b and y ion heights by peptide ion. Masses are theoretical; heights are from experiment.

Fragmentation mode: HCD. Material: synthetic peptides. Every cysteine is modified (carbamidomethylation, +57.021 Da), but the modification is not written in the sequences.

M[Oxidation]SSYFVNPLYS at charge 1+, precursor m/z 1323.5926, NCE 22
235.075|1 <b2+>
269.113|1 <y2+>
322.107|1 <b3+>
479.250|28 <y4+>
485.170|5 <b4+>
593.293|59 <y5+>
632.238|15 <b5+>
692.361|9 <y6+>
731.307|31 <b6+>
839.430|12 <y7+>
845.350|100 <b7+>
942.403|7 <b8+>
1002.493|6 <y8+>
1055.487|43 <b9+>
1089.525|4 <y9+>
1218.550|96 <b10+>

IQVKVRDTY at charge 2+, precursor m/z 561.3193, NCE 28
182.081|4 <y1+>
242.150|54 <b2+>
283.129|3 <y2+>
341.218|9 <b3+>
362.745|1 <b6++>
391.214|2 <y6++>
420.259|7 <b7++>
440.748|16 <y7++>
469.313|1 <b4+>
470.782|7 <b8++>
504.777|26 <y8++>
554.257|10 <y4+>
568.382|3 <b5+>
653.325|23 <y5+>
724.483|1 <b6+>
781.420|50 <y6+>
839.510|2 <b7+>
880.489|100 <y7+>
940.557|1 <b8+>
1008.547|7 <y8+>

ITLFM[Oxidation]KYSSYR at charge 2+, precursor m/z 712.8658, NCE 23
175.119|18 <y1+>
215.139|25 <b2+>
475.292|10 <b4+>
512.246|29 <y4+>
549.258|65 <y8++>
605.800|100 <y9++>
656.324|57 <y10++>
675.310|60 <y5+>
803.405|32 <y6+>
913.485|8 <b7+>
950.440|44 <y7+>
1097.508|37 <y8+>
1210.593|18 <y9+>

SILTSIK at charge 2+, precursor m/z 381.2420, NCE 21
147.113|1 <y1+>
201.123|24 <b2+>
260.197|1 <y2+>
281.184|2 <y5++>
314.207|2 <b3+>
337.726|2 <y6++>
347.229|3 <y3+>
415.255|1 <b4+>
448.277|12 <y4+>
561.361|100 <y5+>
674.445|1 <y6+>

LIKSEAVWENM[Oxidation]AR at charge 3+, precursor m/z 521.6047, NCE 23
175.119|5 <y1+>
227.175|10 <b2+>
246.156|12 <y2+>
254.121|5 <y4++>
318.642|8 <y5++>
321.695|8 <b6++>
355.270|1 <b3+>
371.229|11 <b7++>
393.191|7 <y3+>
411.682|99 <y6++>
461.216|5 <y7++>
464.269|18 <b8++>
507.234|74 <y4+>
528.790|11 <b9++>
571.345|3 <b5+>
585.811|1 <b10++>
604.772|1 <y10++>
636.277|97 <y5+>
642.382|66 <b6+>
659.329|3 <b11++>
668.819|27 <y11++>
725.361|6 <y12++>
741.451|100 <b7+>
822.356|74 <y6+>
921.425|1 <y7+>
927.530|12 <b8+>
1056.572|2 <b9+>

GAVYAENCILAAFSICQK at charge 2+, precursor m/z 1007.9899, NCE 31
129.066|1 <b2+>
147.113|9 <y1+>
228.134|51 <b3+>
275.171|16 <y2+>
391.198|17 <b4+>
435.202|79 <y3+>
462.235|15 <b5+>
548.286|24 <y4+>
591.277|12 <b6+>
635.318|77 <y5+>
705.320|10 <b7+>
782.387|76 <y6+>
853.424|86 <y7+>
865.351|14 <b8+>
894.426|2 <y15++>
924.461|97 <y8+>
978.435|6 <b9+>
1037.545|100 <y9+>
1091.519|3 <b10+>
1150.629|43 <y10+>
1162.556|3 <b11+>
1310.660|28 <y11+>
1424.703|32 <y12+>
1553.745|19 <y13+>
1624.782|11 <y14+>
1787.845|2 <y15+>

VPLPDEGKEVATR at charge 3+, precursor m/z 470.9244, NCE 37
175.119|10 <y1+>
197.128|11 <b2+>
276.167|5 <y2+>
310.213|1 <b3+>
347.204|18 <y3+>
352.208|2 <y6++>
380.719|7 <y7++>
445.241|14 <y8++>
446.272|24 <y4+>
502.754|21 <y9++>
522.292|1 <b5+>
551.280|100 <y10++>
575.315|35 <y5+>
607.822|9 <y11++>
703.410|7 <y6+>
760.431|25 <y7+>
889.474|21 <y8+>
1004.501|20 <y9+>
1101.553|17 <y10+>
1214.638|1 <y11+>

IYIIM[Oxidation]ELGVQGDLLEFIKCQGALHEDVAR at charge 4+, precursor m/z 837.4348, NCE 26
175.119|4 <y1+>
246.156|1 <y2+>
277.155|100 <b2+>
345.224|7 <y3+>
363.680|6 <y6++>
390.239|56 <b3+>
420.222|2 <y7++>
455.741|2 <y8++>
460.251|2 <y4+>
503.323|11 <b4+>
548.616|2 <y14+++>
589.294|4 <y5+>
591.630|2 <y15+++>
628.296|5 <y11++>
629.324|4 <y16+++>
650.358|7 <b5+>
667.019|2 <y17+++>
692.344|8 <y12++>
705.362|3 <y18+++>
724.369|13 <y19+++>
726.353|6 <y6+>
748.886|6 <y13++>
767.055|28 <y20+++>
779.401|15 <b6+>
800.078|15 <y21+++>
819.085|64 <y22+++>
822.420|11 <y14++>
839.437|3 <y7+>
856.779|28 <y23+++>
886.941|13 <y15++>
892.485|8 <b7+>
899.794|17 <y24+++>
943.483|12 <y16++>
948.805|36 <y25+++>
967.496|2 <y9+>
986.500|28 <y26+++>
1000.025|4 <y17++>
1024.195|11 <y27+++>
1048.575|4 <b9+>
1057.539|4 <y18++>
1078.549|6 <y28+++>
1086.049|15 <y19++>
1150.079|14 <y20++>
1199.613|2 <y21++>
1228.124|17 <y22++>
1255.585|2 <y11+>
1284.666|6 <y23++>
1348.682|2 <b12+>

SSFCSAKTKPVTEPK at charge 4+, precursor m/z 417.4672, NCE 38
147.113|32 <y1+>
175.071|12 <b2+>
244.166|100 <y2+>
287.166|4 <y5++>
335.692|8 <y6++>
474.256|16 <y4+>
514.311|3 <y9++>
549.830|4 <y10++>
573.324|7 <y5+>
593.346|9 <y11++>
670.377|32 <y6+>
673.361|8 <y12++>
798.472|5 <y7+>
899.520|10 <y8+>

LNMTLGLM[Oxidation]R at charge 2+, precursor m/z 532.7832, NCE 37
175.119|26 <y1+>
228.134|100 <b2+>
322.154|3 <y2+>
359.175|7 <b3+>
435.238|4 <y3+>
492.260|49 <y4+>
605.344|39 <y5+>
706.392|43 <y6+>
837.432|25 <y7+>
951.475|14 <y8+>

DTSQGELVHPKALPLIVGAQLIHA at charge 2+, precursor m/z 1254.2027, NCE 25
227.114|72 <y2+>
340.198|19 <y3+>
453.282|15 <y4+>
709.399|25 <y7+>
808.468|21 <y8+>
830.389|23 <b8+>
839.512|20 <y16++>
967.448|95 <b9+>
1028.065|34 <b20++>
1084.607|43 <b21++>
1131.688|24 <y11+>
1141.149|85 <b22++>
1196.689|50 <y23++>
1209.679|100 <b23++>
1376.717|22 <b13+>

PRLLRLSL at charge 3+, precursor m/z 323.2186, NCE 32
127.584|1 <b2++>
132.102|13 <y1+>
184.126|1 <b3++>
219.134|6 <y2+>
254.161|25 <b2+>
301.205|1 <y5++>
318.719|100 <b5++>
367.245|8 <b3+>
375.261|7 <b6++>
418.777|10 <b7++>
435.798|3 <y7++>
480.329|12 <b4+>
488.319|7 <y4+>
601.403|6 <y5+>
714.487|2 <y6+>
749.514|1 <b6+>

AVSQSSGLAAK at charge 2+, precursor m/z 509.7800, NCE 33
147.113|9 <y1+>
171.113|43 <b2+>
218.150|11 <y2+>
230.150|1 <y5++>
258.145|7 <b3+>
289.187|20 <y3+>
317.182|2 <y7++>
381.211|2 <y8++>
402.271|7 <y4+>
424.727|3 <y9++>
459.293|11 <y5+>
546.325|22 <y6+>
560.267|3 <b6+>
633.357|80 <y7+>
761.415|12 <y8+>
848.447|100 <y9+>

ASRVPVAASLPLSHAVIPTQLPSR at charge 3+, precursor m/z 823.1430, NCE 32
159.076|1 <b2+>
175.119|5 <y1+>
315.178|5 <b3+>
341.206|1 <b7++>
359.204|8 <y3+>
376.724|2 <b8++>
399.727|2 <y7++>
414.246|4 <b4+>
420.240|6 <b9++>
472.288|2 <y4+>
476.782|3 <b10++>
525.309|4 <b11++>
581.851|2 <b12++>
600.346|2 <y5+>
609.851|9 <y11++>
610.367|10 <b6+>
625.367|2 <b13++>
653.367|4 <y12++>
681.404|3 <b7+>
693.896|27 <b14++>
701.394|3 <y6+>
729.415|62 <b15++>
752.441|5 <b8+>
758.436|14 <y14++>
778.949|38 <b16++>
798.447|100 <y7+>
814.978|1 <y15++>
835.491|16 <b17++>
839.473|12 <b9+>
911.531|38 <y8+>
952.557|37 <b10+>
1010.599|46 <y9+>
1027.591|3 <y20++>
1081.636|36 <y10+>
1162.694|11 <b12+>
1218.695|10 <y11+>
1249.726|20 <b13+>
1305.727|8 <y12+>
1418.811|3 <y13+>
1515.864|6 <y14+>